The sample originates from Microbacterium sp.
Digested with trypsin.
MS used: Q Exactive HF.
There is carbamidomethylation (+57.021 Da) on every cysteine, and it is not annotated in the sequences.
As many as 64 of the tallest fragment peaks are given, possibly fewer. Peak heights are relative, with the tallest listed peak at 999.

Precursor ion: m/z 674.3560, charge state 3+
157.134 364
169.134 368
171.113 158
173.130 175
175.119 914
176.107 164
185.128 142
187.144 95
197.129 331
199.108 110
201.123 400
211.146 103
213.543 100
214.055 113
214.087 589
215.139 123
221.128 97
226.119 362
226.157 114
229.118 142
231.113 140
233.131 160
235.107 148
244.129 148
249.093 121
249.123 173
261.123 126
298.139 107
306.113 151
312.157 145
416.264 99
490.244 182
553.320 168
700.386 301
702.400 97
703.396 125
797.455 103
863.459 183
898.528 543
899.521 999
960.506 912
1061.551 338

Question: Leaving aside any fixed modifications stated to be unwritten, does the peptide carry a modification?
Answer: Yes. Modification(s): oxidation on M4.

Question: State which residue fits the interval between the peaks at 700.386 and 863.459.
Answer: Peak-to-peak difference 163.073; matches tyrosine (Y), residue mass 163.063.

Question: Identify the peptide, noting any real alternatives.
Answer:
1) LGTM[+15.9949]IDLSITPYFHQLR (confidence 0.99)

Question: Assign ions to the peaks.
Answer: 171.113 = b2; 175.119 = y1; 306.113 = GTM[+15.9949] internal; 416.264 = y3; 553.320 = y4; 700.386 = y5; 863.459 = y6; 960.506 = b9; 1061.551 = b10

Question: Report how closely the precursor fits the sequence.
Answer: The theoretical m/z is 674.3557, which gives an error of +0.5 ppm.